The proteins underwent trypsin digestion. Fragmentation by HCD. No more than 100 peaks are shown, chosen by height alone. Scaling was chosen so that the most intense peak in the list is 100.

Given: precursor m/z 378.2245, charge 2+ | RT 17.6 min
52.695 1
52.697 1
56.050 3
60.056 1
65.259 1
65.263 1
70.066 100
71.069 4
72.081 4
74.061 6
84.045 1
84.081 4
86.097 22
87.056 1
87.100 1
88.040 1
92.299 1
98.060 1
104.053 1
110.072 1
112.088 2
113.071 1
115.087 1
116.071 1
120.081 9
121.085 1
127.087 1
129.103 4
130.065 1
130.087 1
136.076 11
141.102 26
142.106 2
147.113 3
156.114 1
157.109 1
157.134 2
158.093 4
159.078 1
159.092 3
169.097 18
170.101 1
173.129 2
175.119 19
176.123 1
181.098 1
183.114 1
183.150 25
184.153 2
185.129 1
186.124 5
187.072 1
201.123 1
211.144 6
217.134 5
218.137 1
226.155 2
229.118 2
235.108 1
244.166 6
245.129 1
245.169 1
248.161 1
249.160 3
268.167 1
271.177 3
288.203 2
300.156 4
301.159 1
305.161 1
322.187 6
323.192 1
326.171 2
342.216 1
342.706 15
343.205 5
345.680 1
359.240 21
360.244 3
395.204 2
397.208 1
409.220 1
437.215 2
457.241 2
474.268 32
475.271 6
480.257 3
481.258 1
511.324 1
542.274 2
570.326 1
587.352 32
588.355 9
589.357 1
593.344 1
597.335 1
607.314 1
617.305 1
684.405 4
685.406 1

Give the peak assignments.
* 70.066 = P immonium
* 587.352 = y(5)
* 474.268 = y(4)
* 141.102 = a(2)
* 183.150 = int PL-CO
* 86.097 = L/I immonium
* 359.240 = y(3)
* 175.119 = y(1)
* 169.097 = b(2)
* 342.706 = y(6)++
* 588.355 = y(5) isotope
* 475.271 = y(4) isotope
* 211.144 = int PL
* 343.205 = y(6)++ isotope
* 71.069 = P immonium isotope
* 684.405 = y(6)
* 158.093 = y(1)-NH3
* 300.156 = int LDA
* 271.177 = y(2)-NH3
* 360.244 = y(3) isotope
* 326.171 = int PLD
* 184.153 = int PL-CO isotope
* 288.203 = y(2)
* 142.106 = a(2) isotope
* 157.134 = int AL-CO
* 457.241 = y(4)-NH3
* 229.118 = int LD
* 112.088 = R-NH3 immonium
* 397.208 = b(4)
* 88.040 = D immonium
* 185.129 = int AL
* 342.216 = y(3)-NH3
* 685.406 = y(6) isotope
* 570.326 = y(5)-NH3
* 170.101 = b(2) isotope
* 87.100 = L/I immonium isotope
* 187.072 = int DA
* 176.123 = y(1) isotope
* 201.123 = int LD-CO
* 589.357 = y(5) 2nd isotope
* 159.078 = int DA-CO
* 157.109 = y(1)-H2O
* 301.159 = int LDA isotope

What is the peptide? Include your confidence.
APLDALR
Estimated confidence: 99%

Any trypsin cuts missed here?
There are none.

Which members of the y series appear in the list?
y1, y2, y3, y4, y5 and y6.